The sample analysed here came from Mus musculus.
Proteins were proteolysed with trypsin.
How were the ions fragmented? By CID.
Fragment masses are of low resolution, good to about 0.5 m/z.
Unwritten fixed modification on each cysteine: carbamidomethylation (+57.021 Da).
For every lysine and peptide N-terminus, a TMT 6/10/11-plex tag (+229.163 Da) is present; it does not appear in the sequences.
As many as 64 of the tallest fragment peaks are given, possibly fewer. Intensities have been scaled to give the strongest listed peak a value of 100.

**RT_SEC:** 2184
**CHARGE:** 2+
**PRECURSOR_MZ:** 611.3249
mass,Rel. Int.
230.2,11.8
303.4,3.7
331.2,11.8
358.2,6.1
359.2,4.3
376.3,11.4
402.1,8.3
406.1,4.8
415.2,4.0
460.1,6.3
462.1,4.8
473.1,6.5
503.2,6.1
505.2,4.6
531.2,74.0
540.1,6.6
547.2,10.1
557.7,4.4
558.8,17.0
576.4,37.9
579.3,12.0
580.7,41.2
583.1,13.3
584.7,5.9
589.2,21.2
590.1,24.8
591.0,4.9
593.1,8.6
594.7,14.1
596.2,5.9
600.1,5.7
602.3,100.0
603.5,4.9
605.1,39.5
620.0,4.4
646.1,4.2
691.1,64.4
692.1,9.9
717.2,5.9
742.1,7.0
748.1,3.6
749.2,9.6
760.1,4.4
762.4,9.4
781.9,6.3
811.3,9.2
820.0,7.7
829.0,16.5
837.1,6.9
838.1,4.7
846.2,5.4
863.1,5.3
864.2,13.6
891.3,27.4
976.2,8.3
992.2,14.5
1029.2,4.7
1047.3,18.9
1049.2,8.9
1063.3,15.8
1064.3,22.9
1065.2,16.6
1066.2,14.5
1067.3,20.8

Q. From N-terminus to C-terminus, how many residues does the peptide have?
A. Peptide length = 9 residues.

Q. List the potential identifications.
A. TAEPNSFAR [99%]

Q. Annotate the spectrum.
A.
- 691.1: y6+
- 891.3: y8+
- 331.2: b1+
- 402.1: b2+
- 531.2: b3+
- 742.1: b5+
- 1047.3: b8+
- 462.1: y4-H2O+
- 811.3: b6-H2O+
- 503.2: a3+
- 602.3: parent-H2O++
- 692.1: y6+ isotope

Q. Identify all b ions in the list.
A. b1, b2, b3, b5 and b8.

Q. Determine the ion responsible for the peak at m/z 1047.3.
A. For m/z 1047.3, the assignment is b8+: the first 8 residues (TAEPNSFA), charge 1+.

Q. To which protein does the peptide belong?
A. F-box only protein 38 (Fbxo38, Q8BMI0), residues 1119 to 1127.